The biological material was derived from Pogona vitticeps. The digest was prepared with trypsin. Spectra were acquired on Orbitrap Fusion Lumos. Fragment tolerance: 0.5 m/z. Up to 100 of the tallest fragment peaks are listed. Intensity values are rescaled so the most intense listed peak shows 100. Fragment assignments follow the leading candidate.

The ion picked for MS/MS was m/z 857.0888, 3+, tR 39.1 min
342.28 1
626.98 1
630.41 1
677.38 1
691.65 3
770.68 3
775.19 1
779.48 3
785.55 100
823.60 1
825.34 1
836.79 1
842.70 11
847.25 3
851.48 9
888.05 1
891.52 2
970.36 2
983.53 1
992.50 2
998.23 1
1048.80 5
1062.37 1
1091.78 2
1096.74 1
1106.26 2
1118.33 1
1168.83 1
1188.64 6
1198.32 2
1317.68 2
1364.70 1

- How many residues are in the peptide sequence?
  24 residues in total.

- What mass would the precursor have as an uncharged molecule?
  The m/z less the proton mass (1.00728), all multiplied by 3, is 2568.245 Da.

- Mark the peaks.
  1188.64 y(12)+ | 1317.68 y(13)+ | 1048.80 y(20)++ | 983.53 b(9)+ | 691.65 b(12)++ | 1106.26 b(21)++ | 785.55 y(22)+++ or y(15)-NH3++ | 851.48 precursor-H2O+++

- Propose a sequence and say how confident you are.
  1. TDTRGTYSTLREPVTSSSPSSPSR 99%

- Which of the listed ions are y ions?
  y12, y13 and y20.